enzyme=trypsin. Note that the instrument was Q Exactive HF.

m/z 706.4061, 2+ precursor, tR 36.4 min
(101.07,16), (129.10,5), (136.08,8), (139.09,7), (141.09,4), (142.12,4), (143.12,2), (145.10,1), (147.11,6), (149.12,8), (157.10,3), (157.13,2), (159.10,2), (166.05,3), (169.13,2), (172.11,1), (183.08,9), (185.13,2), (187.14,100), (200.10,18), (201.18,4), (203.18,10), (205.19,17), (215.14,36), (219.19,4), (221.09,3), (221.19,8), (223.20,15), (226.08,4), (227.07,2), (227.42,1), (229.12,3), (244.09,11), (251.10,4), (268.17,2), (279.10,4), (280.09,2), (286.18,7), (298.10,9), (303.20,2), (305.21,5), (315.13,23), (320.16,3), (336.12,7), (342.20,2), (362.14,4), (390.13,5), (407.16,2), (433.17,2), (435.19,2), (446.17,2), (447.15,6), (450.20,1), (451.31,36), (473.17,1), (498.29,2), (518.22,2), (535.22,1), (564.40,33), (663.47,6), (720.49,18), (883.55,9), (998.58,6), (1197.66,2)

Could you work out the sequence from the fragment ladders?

Taking the precursor at m/z 706.4061 with its charge of 2+, we get a neutral mass of 1410.798 Da.

y series read C-terminus first; origin at water plus a proton (19.018):
y1 451.31: +432.29 = K(+304.21)
y2 564.40: +113.09 = L/I
y3 663.47: +99.07 = V
y4 720.49: +57.02 = G
y5 883.55: +163.06 = Y
y6 998.58: +115.03 = D
y8 1197.66: +199.08 = a gap, perhaps A + Q
The whole peptide (MH+) lies 214.14 above the last y ion, matching a gap, perhaps L/I + T

Beginning at a proton (1.007), read the b ions from the N-terminus:
b2 215.14: +214.13 = a gap, perhaps L/I + T
b3 286.18: +71.04 = A

From b 286.18, y 998.58 and the neutral mass: 128.05 = Q

Reading, N- to C-terminus: <214.13>AQDYGVLK[+304.2054] (unresolved stretches are given as masses). L = Leu or Ile.

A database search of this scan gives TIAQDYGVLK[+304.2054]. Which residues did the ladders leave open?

TI weighs 214.132, for the gap of 214.13.
Its calculated mass is 1410.803 Da, and the precursor gives 1410.798.

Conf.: 99%
What each peak is: 451.31: y1, 564.40: y2, 663.47: y3, 720.49: y4, 883.55: y5, 998.58: y6, 1197.66: y8, 215.14: b2, 286.18: b3, 268.17: b3-H2O, 187.14: a2, 129.10: GV-CO internal, 157.10: GV internal, 157.13: IA-CO internal, 172.11: AQ-CO internal, 185.13: IA internal, 200.10: AQ internal, 221.09: YG internal, 244.09: QD internal, 279.10: DY internal, 315.13: AQD internal, 320.16: YGV internal, 435.19: DYGV internal, 101.07: immonium Q, 136.08: immonium Y, 305.21: tag ion